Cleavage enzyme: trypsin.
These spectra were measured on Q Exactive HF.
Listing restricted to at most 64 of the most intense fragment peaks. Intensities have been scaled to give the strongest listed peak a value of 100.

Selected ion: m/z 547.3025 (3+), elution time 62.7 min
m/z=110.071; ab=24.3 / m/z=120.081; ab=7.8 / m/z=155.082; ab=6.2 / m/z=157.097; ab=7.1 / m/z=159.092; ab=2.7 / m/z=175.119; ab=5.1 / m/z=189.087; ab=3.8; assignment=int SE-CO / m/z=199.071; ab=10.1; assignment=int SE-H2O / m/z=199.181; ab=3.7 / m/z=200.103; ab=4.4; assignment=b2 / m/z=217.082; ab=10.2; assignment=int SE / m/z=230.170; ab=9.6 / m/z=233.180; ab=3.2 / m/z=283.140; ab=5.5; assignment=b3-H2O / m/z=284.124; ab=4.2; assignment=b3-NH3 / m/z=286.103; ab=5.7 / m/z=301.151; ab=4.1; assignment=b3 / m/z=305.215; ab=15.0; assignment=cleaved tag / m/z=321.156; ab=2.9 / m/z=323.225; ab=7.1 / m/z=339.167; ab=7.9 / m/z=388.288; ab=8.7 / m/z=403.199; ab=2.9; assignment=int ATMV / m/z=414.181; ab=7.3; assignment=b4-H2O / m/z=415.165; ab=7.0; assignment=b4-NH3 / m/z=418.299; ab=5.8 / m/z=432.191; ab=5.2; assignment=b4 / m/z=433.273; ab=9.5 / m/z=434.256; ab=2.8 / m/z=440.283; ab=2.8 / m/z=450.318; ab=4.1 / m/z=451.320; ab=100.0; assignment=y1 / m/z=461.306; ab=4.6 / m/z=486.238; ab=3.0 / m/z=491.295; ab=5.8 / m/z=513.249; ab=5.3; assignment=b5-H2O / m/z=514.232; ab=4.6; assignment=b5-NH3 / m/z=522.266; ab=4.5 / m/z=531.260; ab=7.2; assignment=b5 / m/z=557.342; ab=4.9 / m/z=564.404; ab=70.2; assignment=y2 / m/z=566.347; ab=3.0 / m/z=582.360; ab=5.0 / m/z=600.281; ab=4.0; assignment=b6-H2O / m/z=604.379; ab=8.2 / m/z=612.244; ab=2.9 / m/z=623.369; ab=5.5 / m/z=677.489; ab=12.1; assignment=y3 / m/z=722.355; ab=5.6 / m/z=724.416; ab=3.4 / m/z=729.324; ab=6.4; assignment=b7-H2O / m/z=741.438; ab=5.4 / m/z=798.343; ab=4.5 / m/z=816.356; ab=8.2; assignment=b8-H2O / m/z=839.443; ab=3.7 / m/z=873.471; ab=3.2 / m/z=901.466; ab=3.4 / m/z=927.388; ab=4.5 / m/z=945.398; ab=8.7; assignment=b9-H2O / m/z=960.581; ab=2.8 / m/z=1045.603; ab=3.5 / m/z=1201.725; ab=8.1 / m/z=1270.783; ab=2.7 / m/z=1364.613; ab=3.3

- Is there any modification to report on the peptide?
  Yes, it bears a TMTpro tag on K12.

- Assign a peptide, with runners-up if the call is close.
  QATMVSESEILK[+304.2071]
ID confidence: firm
Other contenders: nothing close